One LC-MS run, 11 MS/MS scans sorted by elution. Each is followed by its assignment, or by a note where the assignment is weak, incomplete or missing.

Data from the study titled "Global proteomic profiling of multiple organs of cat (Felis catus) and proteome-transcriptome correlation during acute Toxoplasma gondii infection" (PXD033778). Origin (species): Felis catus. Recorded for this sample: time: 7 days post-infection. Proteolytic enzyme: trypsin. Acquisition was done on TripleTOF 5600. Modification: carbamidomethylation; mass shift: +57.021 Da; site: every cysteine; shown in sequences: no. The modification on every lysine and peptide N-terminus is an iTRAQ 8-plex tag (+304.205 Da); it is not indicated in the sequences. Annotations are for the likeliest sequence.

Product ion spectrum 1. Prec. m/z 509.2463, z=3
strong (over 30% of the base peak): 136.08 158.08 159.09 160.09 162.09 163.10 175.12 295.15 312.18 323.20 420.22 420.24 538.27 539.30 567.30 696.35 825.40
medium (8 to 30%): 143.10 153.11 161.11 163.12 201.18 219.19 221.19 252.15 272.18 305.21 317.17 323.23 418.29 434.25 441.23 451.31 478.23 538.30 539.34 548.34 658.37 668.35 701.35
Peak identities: y(1) (175.12), y(2) (312.18), y(3) (441.23), y(4) (538.27), y(5) (701.35), b(1) (420.24), b(2) (567.30), b(3) (696.35), b(4) (825.40), y(2)-NH3 (295.15), a(3) (668.35), imm Y (136.08), tag ion (305.21)
Best hit: DFEEYPEHR, probability 99%

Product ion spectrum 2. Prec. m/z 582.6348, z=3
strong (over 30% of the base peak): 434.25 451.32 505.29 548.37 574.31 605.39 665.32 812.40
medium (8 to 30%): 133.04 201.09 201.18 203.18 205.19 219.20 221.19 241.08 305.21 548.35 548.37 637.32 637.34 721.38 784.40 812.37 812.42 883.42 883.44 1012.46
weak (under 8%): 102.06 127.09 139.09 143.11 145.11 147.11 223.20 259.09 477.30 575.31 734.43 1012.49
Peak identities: y(1) (451.32), y(2) (548.37), y(3) (605.39), y(4) (734.43), b(1) (434.25), b(2) (505.29), b(3) (665.32), b(4) (812.40), b(5) (883.42), b(6) (1012.46), a(2) (477.30), a(3) (637.32), a(4) (784.40), internal AE (201.09), internal EE (259.09), imm E (102.06), imm C(cam) (133.04), tag ion (305.21)
Best hit: EACFAEEGPK, probability 99%

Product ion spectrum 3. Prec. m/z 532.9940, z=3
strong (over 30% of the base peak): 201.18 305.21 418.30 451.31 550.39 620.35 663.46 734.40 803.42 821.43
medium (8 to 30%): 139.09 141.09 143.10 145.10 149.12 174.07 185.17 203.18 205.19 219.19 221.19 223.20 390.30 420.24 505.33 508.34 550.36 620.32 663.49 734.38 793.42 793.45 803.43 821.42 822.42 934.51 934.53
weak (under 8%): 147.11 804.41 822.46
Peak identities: y(1) (451.31), y(2) (550.39), b(1) (418.30), b(2) (505.33), b(3) (620.35), b(4) (734.40), b(5) (821.43), b(6) (934.51), b(5)-H2O (803.42), b(5)-NH3 (804.41), a(1) (390.30)
Best hit: ISDNSILVK, probability 99%

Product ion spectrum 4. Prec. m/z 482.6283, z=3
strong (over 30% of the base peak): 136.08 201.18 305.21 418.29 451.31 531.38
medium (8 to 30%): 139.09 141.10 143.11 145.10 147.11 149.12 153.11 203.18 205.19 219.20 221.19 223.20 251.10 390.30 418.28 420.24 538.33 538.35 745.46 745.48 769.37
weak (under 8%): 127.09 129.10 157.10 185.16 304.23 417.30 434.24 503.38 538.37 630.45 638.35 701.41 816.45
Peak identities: y(1) (451.31), y(2) (538.35), y(3) (701.41), y(4) (816.45), b(1) (418.29), b(2) (531.38), b(3) (630.45), b(4) (745.48), a(1) (390.30), a(2) (503.38), internal YS (251.10), imm Y (136.08), tag ion (305.21)
Best hit: ILVDYSK, probability 99%

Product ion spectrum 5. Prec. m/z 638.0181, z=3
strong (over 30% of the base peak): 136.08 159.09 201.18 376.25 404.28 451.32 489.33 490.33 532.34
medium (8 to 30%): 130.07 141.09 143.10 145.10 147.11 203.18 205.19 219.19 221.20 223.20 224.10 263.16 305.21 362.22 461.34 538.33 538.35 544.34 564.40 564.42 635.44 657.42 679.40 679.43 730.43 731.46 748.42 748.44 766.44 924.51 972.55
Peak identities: y(1) (451.32), y(2) (538.35), b(1) (404.28), b(2) (532.34), b(3) (679.40), b(4) (766.44), b(4)-H2O (748.44), imm Y (136.08), imm W (159.09), tag ion (305.21)
Best hit: VQFSWYGTTSK, probability 99%

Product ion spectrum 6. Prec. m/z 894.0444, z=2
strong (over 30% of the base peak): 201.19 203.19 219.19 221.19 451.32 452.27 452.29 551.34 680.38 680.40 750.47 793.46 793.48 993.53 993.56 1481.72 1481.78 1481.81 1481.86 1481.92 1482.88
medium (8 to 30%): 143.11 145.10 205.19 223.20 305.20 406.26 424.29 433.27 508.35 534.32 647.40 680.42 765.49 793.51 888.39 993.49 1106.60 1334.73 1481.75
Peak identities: y(1) (451.32), b(1) (433.27), b(2) (534.32), b(3) (647.40)
Best hit: QTLTIYQALK, probability 90%

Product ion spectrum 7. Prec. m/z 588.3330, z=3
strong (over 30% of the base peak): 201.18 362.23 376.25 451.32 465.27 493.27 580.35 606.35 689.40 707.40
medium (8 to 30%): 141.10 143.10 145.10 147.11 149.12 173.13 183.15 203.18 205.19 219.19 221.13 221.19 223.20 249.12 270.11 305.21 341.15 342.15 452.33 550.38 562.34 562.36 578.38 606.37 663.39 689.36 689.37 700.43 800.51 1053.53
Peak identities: y(1) (451.32), y(2) (580.35), b(1) (362.23), b(2) (493.27), b(3) (606.35), b(4) (707.40), y(2)-H2O (562.34), b(4)-H2O (689.40), a(2) (465.27), tag ion (305.21)
Best hit: GMITFESLEK, probability 99%

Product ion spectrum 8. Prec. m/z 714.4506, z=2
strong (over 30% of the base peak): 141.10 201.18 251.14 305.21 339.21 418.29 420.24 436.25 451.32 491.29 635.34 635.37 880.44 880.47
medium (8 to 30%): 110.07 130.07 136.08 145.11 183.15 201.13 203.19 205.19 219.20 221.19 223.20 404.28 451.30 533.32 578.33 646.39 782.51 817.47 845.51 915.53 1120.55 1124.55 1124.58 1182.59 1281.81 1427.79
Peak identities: y(1) (451.32), y(4) (782.51), b(1) (420.24), b(2) (533.32)
Best hit: DIIFAIK, probability 75%; else DLIFALK, probability 15%
The sequence fits with Ile and with Leu.

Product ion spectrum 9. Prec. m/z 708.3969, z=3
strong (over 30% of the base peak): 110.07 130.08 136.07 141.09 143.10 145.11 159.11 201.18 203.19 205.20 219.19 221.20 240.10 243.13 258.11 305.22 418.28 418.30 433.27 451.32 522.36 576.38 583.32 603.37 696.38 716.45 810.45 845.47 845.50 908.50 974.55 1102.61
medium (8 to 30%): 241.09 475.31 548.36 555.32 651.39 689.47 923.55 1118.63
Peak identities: y(1) (451.32), y(2) (522.36), y(3) (651.39), y(5) (908.50), b(1) (418.30), b(2) (475.31), b(3) (603.37), b(4) (716.45), b(5) (845.50), b(6) (974.55), b(7) (1102.61)
Best hit: IGQLEEQLEQEAK, probability 99%

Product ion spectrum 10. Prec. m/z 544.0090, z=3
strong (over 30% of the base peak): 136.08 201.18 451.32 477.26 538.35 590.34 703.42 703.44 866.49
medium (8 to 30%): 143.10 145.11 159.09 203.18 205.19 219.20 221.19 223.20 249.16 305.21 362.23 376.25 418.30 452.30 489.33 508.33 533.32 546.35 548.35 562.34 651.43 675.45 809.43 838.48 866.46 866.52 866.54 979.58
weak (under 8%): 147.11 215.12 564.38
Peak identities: y(1) (451.32), y(2) (538.35), y(3) (651.43), b(1) (362.23), b(2) (477.26), b(3) (590.34), b(4) (703.42), b(5) (866.49), b(6) (979.58), a(3) (562.34), imm Y (136.08)
Best hit: GDLIYILSK, probability 90%

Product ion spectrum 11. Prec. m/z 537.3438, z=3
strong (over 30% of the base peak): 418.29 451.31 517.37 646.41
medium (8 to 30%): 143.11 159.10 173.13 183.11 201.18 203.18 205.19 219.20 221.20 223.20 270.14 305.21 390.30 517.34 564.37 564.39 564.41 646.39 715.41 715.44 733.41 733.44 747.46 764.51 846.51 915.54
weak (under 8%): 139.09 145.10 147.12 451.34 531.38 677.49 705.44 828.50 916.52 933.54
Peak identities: y(1) (451.31), y(2) (564.39), y(3) (677.49), y(4) (764.51), b(1) (418.29), b(2) (517.37), b(3) (646.41), b(4) (733.44), b(5) (846.51), b(6) (933.54), b(4)-H2O (715.44), b(5)-H2O (828.50), b(6)-H2O (915.54), a(1) (390.30), tag ion (305.21)
Best hit: IVESLSLLK, probability 99%